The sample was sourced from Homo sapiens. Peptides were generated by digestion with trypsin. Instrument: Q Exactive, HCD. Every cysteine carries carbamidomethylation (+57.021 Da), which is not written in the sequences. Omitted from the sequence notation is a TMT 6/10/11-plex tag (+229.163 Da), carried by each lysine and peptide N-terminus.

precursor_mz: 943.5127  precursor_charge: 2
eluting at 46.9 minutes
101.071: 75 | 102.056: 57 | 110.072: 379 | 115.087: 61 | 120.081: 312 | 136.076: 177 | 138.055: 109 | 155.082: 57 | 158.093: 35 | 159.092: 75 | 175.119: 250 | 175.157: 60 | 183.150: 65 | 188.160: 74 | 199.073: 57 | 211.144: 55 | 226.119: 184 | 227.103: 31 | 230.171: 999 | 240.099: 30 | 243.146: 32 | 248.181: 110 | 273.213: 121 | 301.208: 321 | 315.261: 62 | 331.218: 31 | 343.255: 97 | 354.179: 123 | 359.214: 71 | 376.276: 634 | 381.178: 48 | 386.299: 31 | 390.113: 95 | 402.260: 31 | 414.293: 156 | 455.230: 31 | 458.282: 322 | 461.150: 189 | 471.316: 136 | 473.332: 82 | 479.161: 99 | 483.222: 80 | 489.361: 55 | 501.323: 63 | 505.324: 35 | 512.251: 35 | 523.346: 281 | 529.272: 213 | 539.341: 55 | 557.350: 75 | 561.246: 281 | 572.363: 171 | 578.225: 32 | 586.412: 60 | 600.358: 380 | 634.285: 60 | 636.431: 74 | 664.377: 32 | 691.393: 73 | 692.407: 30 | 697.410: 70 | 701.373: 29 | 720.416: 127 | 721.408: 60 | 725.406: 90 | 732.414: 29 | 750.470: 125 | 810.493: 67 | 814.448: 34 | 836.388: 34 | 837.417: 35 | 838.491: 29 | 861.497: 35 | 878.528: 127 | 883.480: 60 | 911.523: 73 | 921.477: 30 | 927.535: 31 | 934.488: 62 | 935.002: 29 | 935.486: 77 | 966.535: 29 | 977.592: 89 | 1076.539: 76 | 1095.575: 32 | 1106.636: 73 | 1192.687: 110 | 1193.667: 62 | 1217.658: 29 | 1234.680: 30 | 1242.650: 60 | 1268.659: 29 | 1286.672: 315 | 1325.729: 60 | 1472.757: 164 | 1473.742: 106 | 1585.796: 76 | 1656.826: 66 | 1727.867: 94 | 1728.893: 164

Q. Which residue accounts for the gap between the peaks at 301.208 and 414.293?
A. Gap: 113.085 | Match: leucine or isoleucine (L/I) | Residue mass: 113.084

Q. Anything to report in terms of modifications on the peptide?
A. Negative.

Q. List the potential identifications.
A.
1. ALGEPITLFGEGPAER: 0.99

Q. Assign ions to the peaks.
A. 230.171 whole tag | 600.358 b4 | 301.208 b1 | 1286.672 y12 | 120.081 imm. F | 175.119 y1 | 529.272 y5 | 226.119 int GPA | 572.363 a4 | 1472.757 y14 | 414.293 b2 | 471.316 b3 | 273.213 a1 | 1585.796 y15 | 1076.539 y10 | 697.410 b5 | 810.493 b6 | 102.056 imm. E | 158.093 y1-NH3 | 512.251 y5-NH3 | 455.230 y4-NH3 | 386.299 a2 | 1268.659 y12-H2O | 935.002 precursor-NH3²⁺

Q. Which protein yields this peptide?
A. U4/U6 small nuclear ribonucleoprotein Prp4 (PRPF4, O43172), residues 114 to 129.

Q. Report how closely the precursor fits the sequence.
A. m/z calculated: 943.5147. Resulting error: -2.1 ppm.

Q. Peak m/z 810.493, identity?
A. The peak at m/z 810.493 comes from b6, that is, the first 6 residues (ALGEPI), charge 1+.